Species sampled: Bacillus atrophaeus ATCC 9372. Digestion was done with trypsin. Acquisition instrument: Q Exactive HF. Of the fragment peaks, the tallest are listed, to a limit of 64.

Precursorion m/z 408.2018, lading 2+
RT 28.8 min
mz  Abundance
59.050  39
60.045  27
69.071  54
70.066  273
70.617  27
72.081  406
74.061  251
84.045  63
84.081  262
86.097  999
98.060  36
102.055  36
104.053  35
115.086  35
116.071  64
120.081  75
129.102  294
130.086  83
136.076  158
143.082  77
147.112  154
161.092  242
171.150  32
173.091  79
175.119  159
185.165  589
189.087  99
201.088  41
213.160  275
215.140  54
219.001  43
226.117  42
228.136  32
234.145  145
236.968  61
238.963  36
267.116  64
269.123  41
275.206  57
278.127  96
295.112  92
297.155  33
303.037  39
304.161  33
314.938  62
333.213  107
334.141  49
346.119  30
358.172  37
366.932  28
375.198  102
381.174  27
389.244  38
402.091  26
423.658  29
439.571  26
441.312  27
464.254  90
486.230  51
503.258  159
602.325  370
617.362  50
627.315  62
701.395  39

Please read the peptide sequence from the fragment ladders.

Precursor m/z 408.2018 at 2+ works out to 814.389 Da neutral mass.

y ladder, starting at 19.018 for water plus a proton, read from the C-terminus:
y1 147.112: +128.094 = K
y2 234.145: +87.033 = S
y3 333.213: +99.068 = V
y4 464.254: +131.041 = M
y5 627.315: +163.061 = Y
Delta mass, final y ion to intact peptide (MH+): 188.08 = perhaps G + M, or S + T (order unknown)

What the steps support is [gap 188.08]YMVSK; they leave the rest open.

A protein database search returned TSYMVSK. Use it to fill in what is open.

TS weighs 188.080, for the gap of 188.08.
Calculated mass 814.389 Da; observed 814.389 Da.

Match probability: 99%
Ions assigned:
mz,ion
147.112,y1
234.145,y2
333.213,y3
464.254,y4
627.315,y5
189.087,b2
129.102,y1-18
130.086,y1-17
334.141,b3-18
74.061,a1
161.092,a2
60.045,imm S
72.081,imm V
84.081,imm K-17
104.053,imm M
136.076,imm Y
Probably co-isolated: IVVQAER/2 at m/z 407.74, with y1 175.119, b2 213.160, y2 304.161, y3 375.198, y4 503.258, y5 602.325, y6 701.395